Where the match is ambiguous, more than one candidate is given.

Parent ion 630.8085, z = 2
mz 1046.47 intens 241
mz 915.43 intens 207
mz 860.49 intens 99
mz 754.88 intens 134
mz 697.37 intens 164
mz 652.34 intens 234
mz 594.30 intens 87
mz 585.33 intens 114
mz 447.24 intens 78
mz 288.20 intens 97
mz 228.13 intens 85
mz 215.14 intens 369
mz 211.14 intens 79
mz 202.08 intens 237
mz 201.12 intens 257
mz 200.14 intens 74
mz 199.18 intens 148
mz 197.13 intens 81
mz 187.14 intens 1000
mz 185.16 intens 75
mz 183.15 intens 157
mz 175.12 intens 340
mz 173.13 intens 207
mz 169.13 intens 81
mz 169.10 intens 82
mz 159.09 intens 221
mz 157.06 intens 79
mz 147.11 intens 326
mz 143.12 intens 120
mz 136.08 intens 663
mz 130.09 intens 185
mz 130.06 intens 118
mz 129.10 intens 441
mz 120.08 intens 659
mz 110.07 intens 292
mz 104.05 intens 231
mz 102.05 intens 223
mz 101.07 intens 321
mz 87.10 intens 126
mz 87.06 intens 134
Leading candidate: TLMGTYFGGWK
ID confidence: almost certain
Chemical formula: C60H85N13O15S; Explained intensity: 54%; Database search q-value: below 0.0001; Source protein: Alcohol dehydrogenase 5-like (LOC115569221, A0A671YHK2); Residues: 348-358
Peak assignments:
104.05: imm M
120.08: imm F
129.10: y1-H2O
130.09: y1-NH3
136.08: imm Y
147.11: y1
159.09: imm W
187.14: a2
197.13: b2-H2O
215.14: b2
447.24: y4
594.30: y5
915.43: y8
1046.47: y9

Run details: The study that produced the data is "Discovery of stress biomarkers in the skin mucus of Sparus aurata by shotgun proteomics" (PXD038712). The sample analysed here came from Sparus aurata. Conditions of this sample: material: skin mucus; treatment: hypoxia. Peptides were generated by digestion with trypsin. Acquisition was done on Q Exactive.